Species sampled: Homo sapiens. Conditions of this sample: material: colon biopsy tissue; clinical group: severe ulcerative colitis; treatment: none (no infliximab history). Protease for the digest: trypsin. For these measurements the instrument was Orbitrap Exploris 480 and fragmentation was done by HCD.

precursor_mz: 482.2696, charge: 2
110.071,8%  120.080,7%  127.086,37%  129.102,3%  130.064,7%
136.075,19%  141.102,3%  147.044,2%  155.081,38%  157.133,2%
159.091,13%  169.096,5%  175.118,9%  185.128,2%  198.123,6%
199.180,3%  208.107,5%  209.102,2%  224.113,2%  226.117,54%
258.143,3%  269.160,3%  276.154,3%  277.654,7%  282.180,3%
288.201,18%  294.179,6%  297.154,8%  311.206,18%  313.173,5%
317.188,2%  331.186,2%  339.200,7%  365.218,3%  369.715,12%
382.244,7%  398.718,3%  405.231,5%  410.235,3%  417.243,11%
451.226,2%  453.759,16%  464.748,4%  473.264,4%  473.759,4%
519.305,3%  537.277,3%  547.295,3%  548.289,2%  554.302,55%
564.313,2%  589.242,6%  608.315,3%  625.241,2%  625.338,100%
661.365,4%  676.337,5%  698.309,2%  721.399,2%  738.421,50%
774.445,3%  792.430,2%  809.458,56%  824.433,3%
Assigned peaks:
* 175.118 = y1 +R
* 288.201 = y2 +L
* 417.243 = y3 +E
* 554.302 = y4 +H
* 277.654 = y4^2
* 625.338 = y5 +A
* 313.173 = y5^2
* 738.421 = y6 +L
* 369.715 = y6^2
* 809.458 = y7 +A
* 405.231 = y7^2
* 453.759 = y8^2 +P
* 155.081 = b2 +GP
* 226.117 = b3 +A
* 339.200 = b4 +L
* 410.235 = b5 +A
* 547.295 = b6 +H
* 676.337 = b7 +E
* 537.277 = y4-NH3
* 608.315 = y5-NH3
* 721.399 = y6-NH3
* 792.430 = y7-NH3
* 208.107 = b3-H2O
* 127.086 = a2
* 198.123 = a3
* 311.206 = a4
* 382.244 = a5
* 519.305 = a6
* 473.264 = prec-H2O^2
* 473.759 = prec-NH3^2
* 141.102 = internal-PA-CO
* 157.133 = internal-AL-CO
* 169.096 = internal-PA
* 185.128 = internal-AL
* 209.102 = internal-AH
* 282.180 = internal-PAL
* 451.226 = internal-LAHE
* 110.071 = Imm-H
Ranked matches:
1) GPALAHELR - 99%
Modifications: none; Chemical formula: C42H70N14O12; Bond coverage: 8 of 8; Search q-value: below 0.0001; Protein: Methanethiol oxidase (SELENBP1, Q13228); Residues: 452-460; Species: Homo sapiens; Neutral mass: 962.525 Da